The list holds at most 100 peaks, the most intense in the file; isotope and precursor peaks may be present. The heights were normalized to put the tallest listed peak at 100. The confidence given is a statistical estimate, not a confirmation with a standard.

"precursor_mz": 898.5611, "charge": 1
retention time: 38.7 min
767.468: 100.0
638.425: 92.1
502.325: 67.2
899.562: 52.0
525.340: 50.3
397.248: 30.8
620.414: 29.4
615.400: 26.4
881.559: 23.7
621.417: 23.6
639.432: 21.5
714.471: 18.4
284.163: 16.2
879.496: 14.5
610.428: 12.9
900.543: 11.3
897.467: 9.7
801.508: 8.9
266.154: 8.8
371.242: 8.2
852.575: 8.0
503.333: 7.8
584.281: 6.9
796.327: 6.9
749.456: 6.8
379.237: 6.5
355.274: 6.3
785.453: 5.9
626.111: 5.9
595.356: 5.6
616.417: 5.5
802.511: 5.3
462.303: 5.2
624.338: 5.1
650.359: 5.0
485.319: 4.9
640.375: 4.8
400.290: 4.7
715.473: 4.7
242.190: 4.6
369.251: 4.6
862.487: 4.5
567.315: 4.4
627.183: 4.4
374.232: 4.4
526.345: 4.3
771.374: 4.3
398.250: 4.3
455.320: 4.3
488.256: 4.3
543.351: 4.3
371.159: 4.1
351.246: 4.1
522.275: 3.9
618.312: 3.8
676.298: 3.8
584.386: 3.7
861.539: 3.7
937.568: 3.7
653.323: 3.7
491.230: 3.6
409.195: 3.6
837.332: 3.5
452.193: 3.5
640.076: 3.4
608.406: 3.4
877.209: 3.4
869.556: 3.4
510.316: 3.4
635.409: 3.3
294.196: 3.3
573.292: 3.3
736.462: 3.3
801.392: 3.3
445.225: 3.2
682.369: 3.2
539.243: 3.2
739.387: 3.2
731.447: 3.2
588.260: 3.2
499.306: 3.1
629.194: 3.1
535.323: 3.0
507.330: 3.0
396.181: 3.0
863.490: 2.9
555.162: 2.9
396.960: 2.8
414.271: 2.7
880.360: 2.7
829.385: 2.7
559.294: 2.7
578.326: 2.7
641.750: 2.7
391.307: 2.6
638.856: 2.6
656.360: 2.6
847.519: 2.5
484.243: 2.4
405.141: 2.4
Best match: PSVLKLEL
Conf.: high, 99%
Alternative assignments: none
Modifications: none | Precursor error: +0.3 ppm | Share of listed intensity explained: 62% | Cleavages seen: 7 of 7 | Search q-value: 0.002 | Observed mass: 897.554 Da | Order not shown by the fragments: none
Annotated peaks:
242.190	int. LK
284.163	b3+
355.274	int. LKL
369.251	a4+
374.232	y3+
379.237	b4-H2O+
397.248	b4+
398.250	b4+ iso1
502.325	y4+
503.333	y4+ iso1
507.330	b5-H2O+
525.340	b5+
526.345	b5+ iso1
610.428	a6+
615.400	y5+
620.414	b6-H2O+
621.417	b6-H2O+ iso1
638.425	b6+
639.432	b6+ iso1
714.471	y6+
715.473	y6+ iso1
749.456	b7-H2O+
767.468	b7+
801.508	y7+
802.511	y7+ iso1
881.559	parent-NH3+

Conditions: organism=Homo sapiens. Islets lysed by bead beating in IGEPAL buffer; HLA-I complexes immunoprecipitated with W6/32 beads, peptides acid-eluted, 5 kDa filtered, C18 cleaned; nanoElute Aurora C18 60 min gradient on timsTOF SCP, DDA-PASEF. Conditions of this sample: material: pancreatic islets; clinical group: non-diabetic donor; treatment: none (untreated); extract: HLA class I-bound peptides (W6/32 immunoprecipitation). These are peptides measured without any protease digest. Data acquired on timsTOF SCP.